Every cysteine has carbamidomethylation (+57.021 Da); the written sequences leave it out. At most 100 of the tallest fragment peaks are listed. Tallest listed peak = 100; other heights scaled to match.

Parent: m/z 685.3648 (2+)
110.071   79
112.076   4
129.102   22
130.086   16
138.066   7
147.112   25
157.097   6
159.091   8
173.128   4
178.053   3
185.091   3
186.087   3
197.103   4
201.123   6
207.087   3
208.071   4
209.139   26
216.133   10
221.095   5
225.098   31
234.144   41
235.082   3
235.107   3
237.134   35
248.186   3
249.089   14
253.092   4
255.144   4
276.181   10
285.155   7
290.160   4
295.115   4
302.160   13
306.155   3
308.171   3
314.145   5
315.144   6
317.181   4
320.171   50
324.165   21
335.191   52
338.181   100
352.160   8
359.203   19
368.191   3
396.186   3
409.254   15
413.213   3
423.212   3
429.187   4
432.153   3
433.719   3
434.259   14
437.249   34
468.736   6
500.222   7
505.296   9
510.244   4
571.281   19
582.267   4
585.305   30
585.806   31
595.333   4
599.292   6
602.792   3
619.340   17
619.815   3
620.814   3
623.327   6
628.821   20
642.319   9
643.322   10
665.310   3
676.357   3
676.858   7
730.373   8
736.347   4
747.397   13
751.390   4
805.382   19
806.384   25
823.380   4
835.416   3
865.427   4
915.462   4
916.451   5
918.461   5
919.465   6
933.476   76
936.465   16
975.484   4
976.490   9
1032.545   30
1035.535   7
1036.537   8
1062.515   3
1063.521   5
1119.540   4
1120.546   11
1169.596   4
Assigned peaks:
* 110.071 = Imm-H
* 129.102 = y1-H2O+
* 130.086 = y1-NH3+
* 147.112 = y1+
* 159.091 = Imm-W
* 173.128 = a2+
* 186.087 = internal NA
* 197.103 = internal SH-CO
* 201.123 = b2+
* 207.087 = internal SH-H2O
* 209.139 = internal HV-CO
* 216.133 = y2-H2O+
* 225.098 = internal SH
* 234.144 = y2+
* 237.134 = internal HV
* 285.155 = internal NAV
* 306.155 = internal SHV-H2O
* 314.145 = internal QNA
* 315.144 = internal WQ
* 317.181 = y3-H2O+
* 320.171 = b3-H2O+
* 324.165 = internal SHV
* 335.191 = y3+
* 338.181 = b3+
* 409.254 = a4+
* 413.213 = internal QNAV
* 423.212 = internal HVW
* 429.187 = internal WQN
* 434.259 = y4+
* 437.249 = b4+
* 468.736 = b8++
* 500.222 = internal WQNA
* 505.296 = y5+
* 510.244 = internal SHVW
* 585.305 = y10++
* 585.806 = y10++ 13C
* 595.333 = a5+
* 619.340 = y6+
* 619.815 = y11-H2O++
* 623.327 = b5+
* 628.821 = y11++
* 676.357 = parent-H2O++
* 730.373 = y7-NH3+
* 747.397 = y7+
* 751.390 = b6+
* 865.427 = b7+
* 915.462 = y8-H2O+
* 916.451 = y8-NH3+
* 918.461 = b8-H2O+
* 933.476 = y8+
* 936.465 = b8+
* 1032.545 = y9+
* 1035.535 = b9+
* 1036.537 = b9+ 13C
* 1169.596 = y10+
Likeliest peptide: ISHVWQNAVTSK
Estimated confidence: confident
Other contenders: none
Molecular formula: C61H96N18O18; Mass error: +0.0 ppm; Intensity explained: 76%; Backbone bonds with an ion: 11 of 11; Protein match: Tyrosine-protein kinase Mer (MERTK, F6Y5H9); Species: Equus caballus
Probably co-isolated: M(ox)TGSGIYAPDSPR/2 at m/z 684.32, with b2+ 249.089, y3+ 359.203, y5+ 571.281, y6+ 642.319, y7+ 805.382, y9+ 975.484, y10+ 1062.515, y11+ 1119.540

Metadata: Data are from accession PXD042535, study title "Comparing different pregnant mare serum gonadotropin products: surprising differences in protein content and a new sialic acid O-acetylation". Sample organism: Equus caballus. 50 µg of each product digested by modified FASP (3K MWCO filter, DTT reduction, iodoacetamide alkylation) with trypsin or GluC for 16 h, C18 ZipTip desalting; LC-MS/MS on Q Exactive. Conditions of this sample: material: pregnant mare serum gonadotropin product; product: company D. The digesting enzyme was trypsin. Instrument = Q Exactive.